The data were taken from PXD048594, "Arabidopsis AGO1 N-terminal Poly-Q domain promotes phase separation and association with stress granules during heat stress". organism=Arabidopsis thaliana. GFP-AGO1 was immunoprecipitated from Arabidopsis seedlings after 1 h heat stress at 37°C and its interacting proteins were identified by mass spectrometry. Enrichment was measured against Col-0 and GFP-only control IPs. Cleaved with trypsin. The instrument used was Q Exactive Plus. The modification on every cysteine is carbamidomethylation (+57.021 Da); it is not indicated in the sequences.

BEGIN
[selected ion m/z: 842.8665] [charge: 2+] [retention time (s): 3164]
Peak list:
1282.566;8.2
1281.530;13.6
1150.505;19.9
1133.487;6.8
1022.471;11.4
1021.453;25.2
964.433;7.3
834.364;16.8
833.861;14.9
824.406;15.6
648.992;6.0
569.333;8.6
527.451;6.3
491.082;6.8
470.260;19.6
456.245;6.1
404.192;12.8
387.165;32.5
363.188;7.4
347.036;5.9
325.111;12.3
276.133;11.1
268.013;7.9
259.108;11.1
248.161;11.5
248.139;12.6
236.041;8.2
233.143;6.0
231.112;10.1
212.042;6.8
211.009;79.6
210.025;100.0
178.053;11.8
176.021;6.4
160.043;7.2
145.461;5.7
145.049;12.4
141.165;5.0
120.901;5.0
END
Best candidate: QFQMEGGNNNTTDTK
Certainty: high, 99%
Lower-ranked matches: none
Modified residues: none
Formula: C67H105N21O28S
Monoisotopic mass: 1683.7159 Da
Error: +1.5 ppm
Matched intensity: 34%
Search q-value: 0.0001
Neutral mass: 1683.718 Da
Annotation:
- 248.139: a2
- 248.161: y2
- 259.108: b2-NH3
- 276.133: b2
- 363.188: y3
- 387.165: b3-NH3
- 404.192: b3
- 833.861: precursor-H2O++
- 834.364: precursor-NH3++
- 964.433: y9
- 1021.453: y10
- 1150.505: y11
- 1281.530: y12